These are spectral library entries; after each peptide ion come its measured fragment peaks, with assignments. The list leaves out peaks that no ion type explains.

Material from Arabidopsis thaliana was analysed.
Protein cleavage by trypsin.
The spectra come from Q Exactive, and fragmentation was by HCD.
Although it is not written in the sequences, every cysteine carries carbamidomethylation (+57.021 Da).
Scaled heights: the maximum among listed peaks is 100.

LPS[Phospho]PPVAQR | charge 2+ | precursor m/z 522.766
175.119 5 y1
183.149 10 a2
211.144 17 b2
265.058 11 internal-PS[Phospho]
280.166 6 b3-H3PO4
285.671 6 y5++
303.177 3 y2
334.198 28 y6++
360.132 1 b3-H2O
368.708 100 y7-H3PO4++
374.214 8 y3
378.142 30 b3
417.235 25 y8-H3PO4++
466.223 75 y8++
473.283 11 y4
473.777 17 parent-H3PO4++
513.758 2 parent-H2O++
514.257 2 parent-NH3++
570.335 39 y5
650.360 2 y6-NH3
667.388 71 y6
671.317 1 b6
736.409 13 y7-H3PO4
816.375 1 y7-H2O
833.462 5 y8-H3PO4
834.385 10 y7
931.438 3 y8
Confidence: 99%